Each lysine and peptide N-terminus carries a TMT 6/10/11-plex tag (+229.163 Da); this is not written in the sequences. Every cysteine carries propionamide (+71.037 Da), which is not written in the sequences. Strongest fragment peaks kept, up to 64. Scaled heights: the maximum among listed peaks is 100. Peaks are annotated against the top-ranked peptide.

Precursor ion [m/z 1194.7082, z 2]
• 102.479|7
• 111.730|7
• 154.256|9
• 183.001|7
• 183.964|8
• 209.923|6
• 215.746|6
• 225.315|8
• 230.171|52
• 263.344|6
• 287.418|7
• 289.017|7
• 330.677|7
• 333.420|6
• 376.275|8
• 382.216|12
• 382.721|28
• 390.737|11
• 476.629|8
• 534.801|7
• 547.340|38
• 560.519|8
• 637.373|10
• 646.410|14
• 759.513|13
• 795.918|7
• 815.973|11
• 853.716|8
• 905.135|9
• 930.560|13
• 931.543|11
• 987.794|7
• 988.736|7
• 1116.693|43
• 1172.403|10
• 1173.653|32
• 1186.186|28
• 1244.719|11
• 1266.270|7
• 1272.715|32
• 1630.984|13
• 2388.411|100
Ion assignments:
ion	m/z
y1 +K	376.275
y3 +GN	547.340
y4 +V	646.410
y8	1116.693
b4	930.560
b6 +EN	1173.653
b7 +V	1272.715
a7	1244.719
precursor-NH3(2+)	1186.186
precursor	2388.411
intact tag	230.171
Likeliest peptide: VKEDENVPFLLVGNK - fairly high, 90%
Modified residues: only the fixed ones
Formula: C101[13C]12H185N22[15N]3O30
Theoretical neutral mass: 2387.4033 Da
Precursor mass error: -0.6 ppm
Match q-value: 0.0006
Protein: Ras-related protein Ral-A (Rala, P63321)
Location: 114-128

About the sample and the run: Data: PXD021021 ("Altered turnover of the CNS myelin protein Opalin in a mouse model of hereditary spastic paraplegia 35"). organism=Mus musculus. The study asks how loss of fatty acid 2-hydroxylase (FA2H), the cause of spastic paraplegia 35, changes the protein make-up of central nervous system myelin. Brain myelin from wild-type and FA2H knockout mice aged 6, 13 and 17 months was compared by TMT-labelled quantitative proteomics. Experimental condition: material: brain myelin; mixed conditions: wild type and FA2H knockout at 6, 13 and 17 months. Digestion was done with trypsin. Instrument: LTQ Orbitrap Velos. Fragment m/z values are singly charged equivalents where a charge could be assigned, and as recorded otherwise.